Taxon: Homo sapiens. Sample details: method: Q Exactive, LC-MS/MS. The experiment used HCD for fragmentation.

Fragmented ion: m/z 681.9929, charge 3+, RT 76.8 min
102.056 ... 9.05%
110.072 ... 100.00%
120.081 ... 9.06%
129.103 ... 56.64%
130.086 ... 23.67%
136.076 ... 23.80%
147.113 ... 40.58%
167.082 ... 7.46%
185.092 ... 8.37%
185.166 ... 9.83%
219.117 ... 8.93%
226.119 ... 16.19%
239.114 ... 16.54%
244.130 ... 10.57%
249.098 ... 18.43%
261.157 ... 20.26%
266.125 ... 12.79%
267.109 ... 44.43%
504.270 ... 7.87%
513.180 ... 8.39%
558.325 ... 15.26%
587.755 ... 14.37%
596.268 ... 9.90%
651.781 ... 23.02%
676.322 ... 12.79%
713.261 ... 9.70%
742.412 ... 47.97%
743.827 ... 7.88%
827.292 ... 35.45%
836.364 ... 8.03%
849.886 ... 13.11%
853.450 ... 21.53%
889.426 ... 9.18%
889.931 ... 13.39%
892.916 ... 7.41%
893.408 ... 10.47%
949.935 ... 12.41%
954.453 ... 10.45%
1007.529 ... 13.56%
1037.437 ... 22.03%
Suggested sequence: HEMDAENPLHQPSPSLNK, probability 99%
Modified residues: none
Theoretical neutral mass: 2042.9480 Da
Mass error: +4.3 ppm
Share of listed intensity explained: 84%
Bonds covered: 10 of 17
Protein: Hydroxyacyl-coenzyme A dehydrogenase, mitochondrial (HADH, Q16836)
Organism: Homo sapiens
Annotated peaks: 102.056 imm(E), 110.072 imm(H), 129.103 y1-H2O, 130.086 y1-NH3, 147.113 y1, 167.082 internal PS-H2O, 185.092 internal PS, 226.119 internal QP, 239.114 a2, 244.130 y2-NH3, 249.098 b2-H2O, 261.157 y2, 266.125 internal HQ, 267.109 b2, 504.270 y9^2+, 513.180 b4, 558.325 y5, 587.755 b10^2+, 651.781 b11^2+, 676.322 parent-NH3^3+, 713.261 b6, 742.412 y7, 743.827 b13^2+, 827.292 b7, 853.450 y8-NH3, 889.426 y16^2+, 889.931 y16^2+ 13C, 1007.529 y9, 1037.437 b9